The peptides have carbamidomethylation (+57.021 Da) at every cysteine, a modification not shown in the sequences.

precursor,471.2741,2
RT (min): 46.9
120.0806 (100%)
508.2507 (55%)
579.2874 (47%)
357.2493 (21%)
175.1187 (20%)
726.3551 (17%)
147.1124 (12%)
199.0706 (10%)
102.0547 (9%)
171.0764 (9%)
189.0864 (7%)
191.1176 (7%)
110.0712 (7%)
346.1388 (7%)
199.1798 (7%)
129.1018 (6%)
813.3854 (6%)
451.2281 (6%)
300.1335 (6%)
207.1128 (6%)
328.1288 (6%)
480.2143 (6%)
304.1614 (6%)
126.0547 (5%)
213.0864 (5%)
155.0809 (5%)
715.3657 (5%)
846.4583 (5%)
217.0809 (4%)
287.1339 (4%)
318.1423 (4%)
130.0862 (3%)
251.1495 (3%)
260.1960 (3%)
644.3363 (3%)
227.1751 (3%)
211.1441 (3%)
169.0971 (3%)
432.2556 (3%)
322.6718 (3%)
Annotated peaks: 175.1187: y1, 199.1798: a2, 227.1751: b2, 322.6718: y6^2, 432.2556: y4, 644.3363: y6, 715.3657: y7
Shortlist:
1. LIAPDSGLR, 90%
Mods: none; Molecular formula: C41H72N12O13; Monoisotopic mass: 940.5342 Da; Precursor error: -0.6 ppm; Bonds covered: 4 of 8; Protein match: Gamma-Glu-gamma-aminobutyraldehyde dehydrogenase, NAD(P)H-dependent (puuC, Q1LQL3); Protein positions: 11-19; Species: Cupriavidus metallidurans; Precursor neutral mass: 940.534 Da
Likely also present: ESFAGFER (2+), giving 217.0809: b2, 304.1614: y2, 451.2281: y3, 508.2507: y4, 579.2874: y5, 726.3551: y6, 813.3854: y7

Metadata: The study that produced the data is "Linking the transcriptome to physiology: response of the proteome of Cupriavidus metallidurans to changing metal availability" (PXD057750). The sample material stems from Cupriavidus metallidurans CH34. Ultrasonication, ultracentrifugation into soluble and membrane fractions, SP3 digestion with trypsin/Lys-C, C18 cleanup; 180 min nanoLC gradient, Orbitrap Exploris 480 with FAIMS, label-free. Sample conditions: medium: Tris-buffered mineral salt medium with sodium gluconate. Protein cleavage by trypsin. The measurements used Orbitrap Exploris 480 as the mass spectrometer and HCD for fragmentation.